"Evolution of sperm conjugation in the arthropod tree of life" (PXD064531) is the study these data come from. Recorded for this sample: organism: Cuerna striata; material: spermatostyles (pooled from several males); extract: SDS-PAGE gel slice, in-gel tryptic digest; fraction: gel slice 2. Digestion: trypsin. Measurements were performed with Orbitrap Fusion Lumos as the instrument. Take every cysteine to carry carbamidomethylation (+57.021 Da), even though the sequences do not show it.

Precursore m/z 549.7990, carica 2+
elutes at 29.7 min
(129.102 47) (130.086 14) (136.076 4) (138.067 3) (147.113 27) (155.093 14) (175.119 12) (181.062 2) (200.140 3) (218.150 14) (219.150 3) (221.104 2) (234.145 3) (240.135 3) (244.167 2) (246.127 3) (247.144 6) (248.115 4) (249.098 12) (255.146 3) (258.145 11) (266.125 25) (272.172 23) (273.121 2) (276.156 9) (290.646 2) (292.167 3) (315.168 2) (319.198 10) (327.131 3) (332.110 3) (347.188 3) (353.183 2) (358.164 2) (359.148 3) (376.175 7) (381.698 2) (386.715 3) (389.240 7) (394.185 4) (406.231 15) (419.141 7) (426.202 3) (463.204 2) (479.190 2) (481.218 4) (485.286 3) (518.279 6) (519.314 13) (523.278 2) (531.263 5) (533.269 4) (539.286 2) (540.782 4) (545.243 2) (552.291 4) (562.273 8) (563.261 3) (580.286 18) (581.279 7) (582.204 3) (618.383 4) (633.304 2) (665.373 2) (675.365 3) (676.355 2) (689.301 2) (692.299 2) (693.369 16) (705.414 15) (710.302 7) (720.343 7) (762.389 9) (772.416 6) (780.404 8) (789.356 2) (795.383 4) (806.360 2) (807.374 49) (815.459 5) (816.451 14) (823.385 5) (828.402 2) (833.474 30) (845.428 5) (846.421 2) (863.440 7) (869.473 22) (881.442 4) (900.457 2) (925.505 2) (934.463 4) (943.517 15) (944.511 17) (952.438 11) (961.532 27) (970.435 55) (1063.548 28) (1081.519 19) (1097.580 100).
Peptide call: HQQSVLSTAK, probability 0.99
Chemical formula: C46H79N15O16; Source protein: Dynein light chain (g.48835, A0A1B6G102); Residues whose order the peaks leave open: none
Fragment matches: 129.102 -> y1-H2O | 130.086 -> y1-NH3 | 147.113 -> y1 | 200.140 -> y2-H2O | 218.150 -> y2 | 248.115 -> b2-H2O | 249.098 -> b2-NH3 | 266.125 -> b2 | 290.646 -> b5 2+ | 315.168 -> int. QSV | 319.198 -> y3 | 347.188 -> b6 2+ | 376.175 -> b3-H2O | 381.698 -> b7-H2O 2+ | 394.185 -> b3 | 406.231 -> y4 | 463.204 -> b4-H2O | 481.218 -> b4 | 519.314 -> y5 | 552.291 -> a5 | 562.273 -> b5-H2O | 563.261 -> b5-NH3 | 580.286 -> b5 | 618.383 -> y6 | 665.373 -> a6 | 675.365 -> b6-H2O | 693.369 -> b6 | 705.414 -> y7 | 762.389 -> b7-H2O | 780.404 -> b7 | 815.459 -> y8-H2O | 816.451 -> y8-NH3 | 833.474 -> y8 | 863.440 -> b8-H2O | 881.442 -> b8 | 943.517 -> y9-H2O | 944.511 -> y9-NH3 | 961.532 -> y9
Likely also present: KYSSDEIEK, charge 2, m/z 549.77; its peaks: 276.156 -> y2 | 292.167 -> b2 | 389.240 -> y3 | 518.279 -> y4 | 710.302 -> b6 | 720.343 -> y6 | 807.374 -> y7 | 823.385 -> b7 | 970.435 -> y8